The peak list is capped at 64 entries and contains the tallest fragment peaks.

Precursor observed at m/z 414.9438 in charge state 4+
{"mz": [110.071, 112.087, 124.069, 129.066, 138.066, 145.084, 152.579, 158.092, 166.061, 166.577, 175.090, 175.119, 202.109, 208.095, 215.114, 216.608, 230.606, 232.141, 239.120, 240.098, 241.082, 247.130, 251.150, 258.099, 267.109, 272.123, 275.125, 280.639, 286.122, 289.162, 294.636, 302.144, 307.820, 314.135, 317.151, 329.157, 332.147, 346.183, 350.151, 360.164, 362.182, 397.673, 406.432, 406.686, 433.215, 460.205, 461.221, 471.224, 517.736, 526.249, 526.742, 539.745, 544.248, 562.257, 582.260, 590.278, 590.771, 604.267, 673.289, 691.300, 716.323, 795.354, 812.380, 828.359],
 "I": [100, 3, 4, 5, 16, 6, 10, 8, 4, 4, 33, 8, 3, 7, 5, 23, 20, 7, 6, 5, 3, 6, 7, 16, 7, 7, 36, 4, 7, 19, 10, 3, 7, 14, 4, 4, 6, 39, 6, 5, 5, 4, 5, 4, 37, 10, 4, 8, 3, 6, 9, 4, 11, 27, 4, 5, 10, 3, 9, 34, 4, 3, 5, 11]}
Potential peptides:
1) HHGQQQLHEESGGGR (almost certain, 99%)
PTMs: none; Elemental formula: C66H101N27O24; Intensity explained: 75%; Backbone bonds with an ion: 13 of 14; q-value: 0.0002; Neutral mass: 1655.746 Da; Residues whose order the peaks leave open: none
Assigned peaks:
- y1 +R, 175.12
- y2 +G, 232.14
- y3 +G, 289.16
- y3++, 145.08
- y4 +G, 346.18
- y5 +S, 433.22
- y6 +E, 562.26
- y7 +E, 691.30
- y8 +H, 828.36
- y9++ +L, 471.22
- b2 +HH, 275.13
- b2++, 138.07
- b3 +G, 332.15
- b3++, 166.58
- b4 +Q, 460.21
- b4++, 230.61
- b5++ +Q, 294.64
- b6 +Q, 716.32
- y1-NH3, 158.09
- y2-NH3, 215.11
- y4-NH3, 329.16
- y6-H2O, 544.25
- y7-H2O, 673.29
- y10-H2O++, 526.25
- y10-NH3++, 526.74
- y11-H2O++, 590.28
- y11-NH3++, 590.77
- b3-H2O, 314.14
- b5-NH3++, 286.12
- b6-NH3++, 350.15
- b7-NH3, 812.38
- b9-NH3++, 539.75
- b10-NH3++, 604.27
- a2, 247.13
- internal LH, 251.15
- internal HE, 267.11
- H immonium, 110.07
- R-NH3 immonium, 112.09

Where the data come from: The sample: organism: Brassica napus; material: rapeseed protein isolate; extract: alkaline extraction, acid precipitation, soluble at pH 7.2, ultrafiltration 3 kDa. Enzymatic digestion was performed using trypsin. Instrument and fragmentation method: Orbitrap Exploris 480, HCD.